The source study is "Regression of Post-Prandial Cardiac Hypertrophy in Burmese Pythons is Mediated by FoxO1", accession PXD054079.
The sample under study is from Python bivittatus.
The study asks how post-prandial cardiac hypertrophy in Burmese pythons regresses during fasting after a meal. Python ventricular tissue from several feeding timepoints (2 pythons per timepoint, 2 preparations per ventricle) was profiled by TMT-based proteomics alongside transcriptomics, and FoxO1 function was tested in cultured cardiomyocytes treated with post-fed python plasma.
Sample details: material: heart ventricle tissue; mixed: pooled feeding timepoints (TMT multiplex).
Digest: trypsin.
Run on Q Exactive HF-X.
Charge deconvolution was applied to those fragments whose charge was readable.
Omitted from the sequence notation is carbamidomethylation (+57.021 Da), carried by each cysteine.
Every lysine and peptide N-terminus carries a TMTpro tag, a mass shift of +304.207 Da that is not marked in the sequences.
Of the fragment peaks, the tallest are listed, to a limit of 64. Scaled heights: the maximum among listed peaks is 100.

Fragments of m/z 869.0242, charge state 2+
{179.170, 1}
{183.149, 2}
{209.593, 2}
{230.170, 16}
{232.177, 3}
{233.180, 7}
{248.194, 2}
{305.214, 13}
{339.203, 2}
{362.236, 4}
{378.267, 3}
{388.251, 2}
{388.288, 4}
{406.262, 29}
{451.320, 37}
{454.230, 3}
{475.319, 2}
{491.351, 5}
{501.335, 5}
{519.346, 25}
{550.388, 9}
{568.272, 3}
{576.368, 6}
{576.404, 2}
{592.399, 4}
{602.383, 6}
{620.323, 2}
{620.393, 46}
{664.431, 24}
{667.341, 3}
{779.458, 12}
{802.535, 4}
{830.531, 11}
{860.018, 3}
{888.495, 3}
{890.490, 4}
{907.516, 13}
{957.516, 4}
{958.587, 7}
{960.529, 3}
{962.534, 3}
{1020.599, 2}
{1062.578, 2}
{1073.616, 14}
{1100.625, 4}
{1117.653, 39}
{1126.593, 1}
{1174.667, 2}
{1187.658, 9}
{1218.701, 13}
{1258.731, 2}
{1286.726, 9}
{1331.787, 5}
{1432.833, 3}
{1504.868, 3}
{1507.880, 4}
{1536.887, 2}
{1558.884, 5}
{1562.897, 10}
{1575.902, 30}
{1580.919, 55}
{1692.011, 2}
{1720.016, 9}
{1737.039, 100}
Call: TITPIQDNVK - secure, 99%
Mods: only the fixed ones
Calculated monoisotopic mass: 1736.0329 Da
Error: +0.5 ppm
Explained intensity: 70%
Cleavages seen: 9 of 9
Source protein: Aquaporin-1 (AQP1, A0A9F2WH38)
Taxon: Python bivittatus
Order not shown by the fragments: none
Identified fragments: precursor+ at 1737.04 | b3+ at 620.39 | y7+ at 1117.65 | y1+ at 451.32 | b1+ at 406.26 | b2+ at 519.35 | y3+ at 664.43 | b7+ at 1073.62 | whole tag at 305.21 | y8+ at 1218.70 | y5+ at 907.52 | y4+ at 779.46 | b5+ at 830.53 | y2+ at 550.39 | b8+ at 1187.66 | b9+ at 1286.73 | b6+ at 958.59 | b3-H2O+ at 602.38 | y9+ at 1331.79 | b2-H2O+ at 501.34 | a2+ at 491.35 | a3+ at 592.40 | y5-NH3+ at 890.49 | y7-NH3+ at 1100.63 | a5+ at 802.54 | a1+ at 378.27 | internal PIQDNV at 667.34 | precursor-H2O++ at 860.02 | internal PIQD at 454.23 | internal PIQDN at 568.27 | internal PIQ at 339.20 | y6+ at 1020.60 | a9+ at 1258.73